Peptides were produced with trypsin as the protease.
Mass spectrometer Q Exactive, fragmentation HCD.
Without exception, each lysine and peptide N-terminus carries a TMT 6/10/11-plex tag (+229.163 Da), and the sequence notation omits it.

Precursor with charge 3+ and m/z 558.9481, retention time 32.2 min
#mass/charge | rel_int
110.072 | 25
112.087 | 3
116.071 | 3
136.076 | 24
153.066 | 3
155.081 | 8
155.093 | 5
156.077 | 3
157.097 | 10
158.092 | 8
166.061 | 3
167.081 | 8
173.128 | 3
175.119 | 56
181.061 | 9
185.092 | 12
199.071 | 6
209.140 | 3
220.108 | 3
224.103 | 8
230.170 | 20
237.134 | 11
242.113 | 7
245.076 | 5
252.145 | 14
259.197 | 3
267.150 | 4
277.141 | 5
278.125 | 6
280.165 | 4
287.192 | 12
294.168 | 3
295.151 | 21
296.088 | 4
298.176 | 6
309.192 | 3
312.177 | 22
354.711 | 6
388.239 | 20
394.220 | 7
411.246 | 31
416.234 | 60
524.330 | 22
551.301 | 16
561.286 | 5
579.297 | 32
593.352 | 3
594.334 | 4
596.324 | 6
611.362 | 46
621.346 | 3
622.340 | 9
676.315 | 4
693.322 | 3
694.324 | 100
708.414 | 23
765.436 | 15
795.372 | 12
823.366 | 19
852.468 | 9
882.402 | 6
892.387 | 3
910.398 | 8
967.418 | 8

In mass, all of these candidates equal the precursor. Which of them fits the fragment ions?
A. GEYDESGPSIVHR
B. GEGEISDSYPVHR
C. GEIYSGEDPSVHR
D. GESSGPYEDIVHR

The answer is A. Match counts for b and y ions: 16 for A, 5 for B, 5 for C and 6 for D.

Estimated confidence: 0.99
Peak annotations:
mz,ion
110.072,imm. H
112.087,imm. R-NH3
136.076,imm. Y
155.081,GP internal
157.097,PS-CO internal
158.092,y1-NH3
167.081,PS-H2O internal
175.119,y1
185.092,PS internal
209.140,VH-CO internal
224.103,SGP-H2O internal
230.170,tag ion
237.134,VH internal
242.113,SGP internal
245.076,DE internal
259.197,a1
280.165,PSI-H2O internal
287.192,b1
294.168,y2-H2O
295.151,y2-NH3
298.176,PSI internal
312.177,y2
354.711,y6^2
388.239,a2
394.220,y3-NH3
411.246,y3
416.234,b2
524.330,y4
551.301,a3
561.286,b3-H2O
579.297,b3
593.352,y5-H2O
594.334,y5-NH3
611.362,y5
676.315,b4-H2O
694.324,b4
708.414,y6
765.436,y7
795.372,a5
823.366,b5
852.468,y8
882.402,a6
892.387,b6-H2O
910.398,b6
967.418,b7